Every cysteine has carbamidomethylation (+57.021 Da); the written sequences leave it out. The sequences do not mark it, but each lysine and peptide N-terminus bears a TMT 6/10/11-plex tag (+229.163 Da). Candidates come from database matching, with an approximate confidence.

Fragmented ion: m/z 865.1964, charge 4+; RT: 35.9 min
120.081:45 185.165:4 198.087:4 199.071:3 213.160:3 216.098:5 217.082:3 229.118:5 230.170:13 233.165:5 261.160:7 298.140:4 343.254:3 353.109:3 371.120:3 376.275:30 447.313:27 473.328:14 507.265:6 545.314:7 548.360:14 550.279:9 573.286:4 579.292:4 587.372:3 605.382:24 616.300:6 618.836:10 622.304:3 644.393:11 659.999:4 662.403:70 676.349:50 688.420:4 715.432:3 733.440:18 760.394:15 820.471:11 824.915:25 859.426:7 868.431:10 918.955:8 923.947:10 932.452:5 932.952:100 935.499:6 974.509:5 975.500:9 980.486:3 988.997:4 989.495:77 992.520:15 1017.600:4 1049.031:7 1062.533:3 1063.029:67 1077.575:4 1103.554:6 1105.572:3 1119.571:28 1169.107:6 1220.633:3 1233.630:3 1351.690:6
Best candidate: LSDCSSKDPAESEIFLVEGDSAGGTAK
Reliability: 0.50
Lower-ranked matches: LSDCSSKDPAESELFLVEGDSAGGTAK (0.50)
The I/L forms fit the peaks equally well.
Assignments for the first candidate: imm(F) = 120.081 | internal LV-CO = 185.165 | internal SAG-H2O = 198.087 | internal ES-H2O = 199.071 | internal LV = 213.160 | internal SAG = 216.098 | internal ES = 217.082 | internal VE = 229.118 | cleaved tag = 230.170 | internal IF-CO = 233.165 | internal IF = 261.160 | internal PAE = 298.140 | b1 = 343.254 | y1 = 376.275 | y2 = 447.313 | b3 = 545.314 | y3 = 548.360 | y4-H2O = 587.372 | y4 = 605.382 | b7++ = 618.836 | y5-H2O = 644.393 | y5 = 662.403 | b8++ = 676.349 | y6-H2O = 715.432 | y6 = 733.440 | b10++ = 760.394 | y7 = 820.471 | b11++ = 824.915 | b12-H2O++ = 859.426 | b12++ = 868.431 | b13-H2O++ = 923.947 | b13++ = 932.952 | y8 = 935.499 | y9-H2O = 974.509 | y9-NH3 = 975.500 | b14-H2O++ = 980.486 | b14++ = 989.495 | y9 = 992.520 | b15++ = 1063.029 | y10-H2O = 1103.554 | b16++ = 1119.571 | b17++ = 1169.107 | y11 = 1220.633 | b18++ = 1233.630 | b8 = 1351.690

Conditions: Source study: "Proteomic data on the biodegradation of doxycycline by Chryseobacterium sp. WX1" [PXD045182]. The sample was taken from Chryseobacterium sp. P567. The sample: strain: WX1; material: cells; time: 24 h; medium: doxycycline degradation medium. Digestion was done with trypsin. The measurements used Orbitrap Exploris 480 as the mass spectrometer and HCD for fragmentation.